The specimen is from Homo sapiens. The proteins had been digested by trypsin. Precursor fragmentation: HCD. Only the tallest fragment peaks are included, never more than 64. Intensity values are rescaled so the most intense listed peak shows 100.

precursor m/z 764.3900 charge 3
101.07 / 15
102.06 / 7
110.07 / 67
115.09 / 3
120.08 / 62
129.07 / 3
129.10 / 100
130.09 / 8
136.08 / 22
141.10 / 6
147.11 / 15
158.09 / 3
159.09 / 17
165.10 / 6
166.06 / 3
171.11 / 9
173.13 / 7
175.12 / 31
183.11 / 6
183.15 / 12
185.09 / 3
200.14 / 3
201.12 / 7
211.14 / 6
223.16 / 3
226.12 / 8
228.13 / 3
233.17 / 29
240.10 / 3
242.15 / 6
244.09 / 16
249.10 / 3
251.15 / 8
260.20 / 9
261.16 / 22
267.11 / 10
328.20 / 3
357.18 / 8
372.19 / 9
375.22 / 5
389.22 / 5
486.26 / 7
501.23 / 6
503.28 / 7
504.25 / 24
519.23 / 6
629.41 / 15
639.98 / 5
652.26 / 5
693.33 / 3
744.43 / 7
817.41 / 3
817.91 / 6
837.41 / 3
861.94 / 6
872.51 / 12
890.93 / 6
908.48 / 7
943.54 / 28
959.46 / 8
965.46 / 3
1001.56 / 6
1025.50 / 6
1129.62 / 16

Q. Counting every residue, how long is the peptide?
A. Its length is 18 residues.

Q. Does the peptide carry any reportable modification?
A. Modifications to report: none.

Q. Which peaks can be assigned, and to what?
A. 175.12 [y1+ +R]; 629.41 [y5+]; 744.43 [y6+ +D]; 872.51 [y7+ +Q]; 943.54 [y8+ +A]; 1129.62 [y9+ +W]; 890.93 [y14++]; 959.46 [y15++ +H]; 639.98 [y15+++]; 261.16 [b2+ +FL]; 1025.50 [b8+]; 158.09 [y1-NH3+]; 817.41 [y13-H2O++]; 817.91 [y13-NH3++]; 504.25 [b8-H2O++]; 233.17 [a2+]; 200.14 [internal-LN-CO]; 223.16 [internal-IH-CO]; 228.13 [internal-LN]; 244.09 [internal-QD]; 249.10 [internal-HE-H2O]; 251.15 [internal-IH]; 267.11 [internal-HE]; 357.18 [internal-QDL]; 101.07 [immonium Q]; 102.06 [immonium E]; 110.07 [immonium H]; 120.08 [immonium F]; 159.09 [immonium W]

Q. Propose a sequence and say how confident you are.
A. FLIHEQQEHWAQDLNKVR (confidence 0.90)